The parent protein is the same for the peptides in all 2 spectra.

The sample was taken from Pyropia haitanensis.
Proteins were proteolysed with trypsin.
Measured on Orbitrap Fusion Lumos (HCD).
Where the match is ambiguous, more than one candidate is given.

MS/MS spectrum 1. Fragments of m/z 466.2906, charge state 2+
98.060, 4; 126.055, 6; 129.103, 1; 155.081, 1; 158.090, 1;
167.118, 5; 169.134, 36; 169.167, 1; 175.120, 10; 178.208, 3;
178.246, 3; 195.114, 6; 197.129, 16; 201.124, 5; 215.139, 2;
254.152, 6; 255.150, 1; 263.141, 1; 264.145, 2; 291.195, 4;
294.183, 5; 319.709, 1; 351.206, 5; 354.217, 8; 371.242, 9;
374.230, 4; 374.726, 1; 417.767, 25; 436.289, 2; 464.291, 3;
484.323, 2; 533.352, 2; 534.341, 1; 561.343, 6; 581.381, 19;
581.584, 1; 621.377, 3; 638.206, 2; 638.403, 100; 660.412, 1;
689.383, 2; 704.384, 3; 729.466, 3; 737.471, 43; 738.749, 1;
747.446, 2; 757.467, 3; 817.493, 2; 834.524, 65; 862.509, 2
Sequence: PPVGPLPVR (secure)
Fragment assignments: 155.081 GP internal, 158.090 y1-NH3+, 167.118 a2+, 169.134 PV-CO internal, 175.120 y1+, 195.114 b2+, 197.129 PV internal, 254.152 PVG internal, 291.195 y5++, 294.183 b3+, 319.709 y6++, 351.206 b4+, 354.217 y3-NH3+, 371.242 y3+, 417.767 y8++, 464.291 PVGPL internal, 484.323 y4+, 533.352 a6+, 561.343 b6+, 581.381 y5+, 621.377 y6-NH3+, 638.403 y6+, 729.466 a8+, 737.471 y7+, 757.467 b8+, 817.493 y8-NH3+, 834.524 y8+

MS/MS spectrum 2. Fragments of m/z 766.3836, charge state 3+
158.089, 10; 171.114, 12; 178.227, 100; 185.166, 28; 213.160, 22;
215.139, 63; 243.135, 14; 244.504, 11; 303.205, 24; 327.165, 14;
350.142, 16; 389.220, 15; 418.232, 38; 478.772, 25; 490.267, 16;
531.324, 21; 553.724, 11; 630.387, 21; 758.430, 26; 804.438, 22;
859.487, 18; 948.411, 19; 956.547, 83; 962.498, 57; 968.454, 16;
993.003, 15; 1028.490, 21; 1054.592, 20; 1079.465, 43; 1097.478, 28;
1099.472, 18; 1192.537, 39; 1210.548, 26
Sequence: ELASQNDHAMLMPTQVLN[Deamidated]GVK (secure)
Fragment assignments: 185.166 VL-CO internal, 213.160 VL internal, 215.139 a2+, 243.135 b2+, 303.205 y3+, 327.165 PTQ internal, 418.232 y4+, 478.772 y9++, 531.324 y5+, 630.387 y6+, 758.430 y7+, 859.487 y8+, 948.411 b9-H2O+, 956.547 y9+, 1079.465 b10-H2O+, 1097.478 b10+, 1192.537 b11-H2O+, 1210.548 b11+

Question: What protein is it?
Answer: Carbonic anhydrase (A0A075WUA8).

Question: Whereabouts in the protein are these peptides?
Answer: PPVGPLPVR (78-86), ELASQNDHAMLMPTQVLNGVK (87-107).

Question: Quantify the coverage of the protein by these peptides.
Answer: 10% (30 of 287 residues).